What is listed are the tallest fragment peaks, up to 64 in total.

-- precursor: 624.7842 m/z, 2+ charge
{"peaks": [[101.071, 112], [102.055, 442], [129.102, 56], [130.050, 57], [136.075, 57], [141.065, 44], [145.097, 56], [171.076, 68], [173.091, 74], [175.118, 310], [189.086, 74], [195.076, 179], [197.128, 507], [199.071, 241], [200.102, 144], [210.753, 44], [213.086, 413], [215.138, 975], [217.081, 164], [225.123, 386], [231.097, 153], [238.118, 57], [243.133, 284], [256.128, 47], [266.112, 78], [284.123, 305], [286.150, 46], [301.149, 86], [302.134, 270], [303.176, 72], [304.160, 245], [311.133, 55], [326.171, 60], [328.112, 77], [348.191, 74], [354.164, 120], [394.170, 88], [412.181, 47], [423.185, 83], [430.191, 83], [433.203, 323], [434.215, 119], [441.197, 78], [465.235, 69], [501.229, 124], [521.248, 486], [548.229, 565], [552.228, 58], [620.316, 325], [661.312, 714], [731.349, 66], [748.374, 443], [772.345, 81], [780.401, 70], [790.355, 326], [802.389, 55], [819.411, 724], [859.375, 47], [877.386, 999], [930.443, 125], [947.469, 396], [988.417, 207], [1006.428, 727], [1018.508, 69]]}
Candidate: ELESELDEER
Reliability: 0.99
Also possible: none found
PTMs: none | Precursor mass error: +1.7 ppm | Explained intensity: 53% | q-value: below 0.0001 | From protein: Myosin-10-like (LOC116307794, A0A6P8J216)
Peaks accounted for:
102.055: a1
175.118: y1
189.086: int. ES-CO
199.071: int. ES-H2O
215.138: a2
217.081: int. ES
225.123: b2-H2O
243.133: b2
286.150: y2-H2O
304.160: y2
354.164: b3-H2O
430.191: y7-H2O^2+
433.203: y3
441.197: b4-H2O
548.229: y4
661.312: y5
772.345: y6-H2O
790.355: y6
859.375: y7-H2O
877.386: y7
988.417: y8-H2O
1006.428: y8

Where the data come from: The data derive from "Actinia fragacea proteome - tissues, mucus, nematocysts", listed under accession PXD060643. The specimen is from Actinia fragacea. Conditions of this sample: material: nematocysts; extract: SDT buffer protein extract, trypsin digest. Protease: trypsin. Acquisition instrument: Q Exactive HF.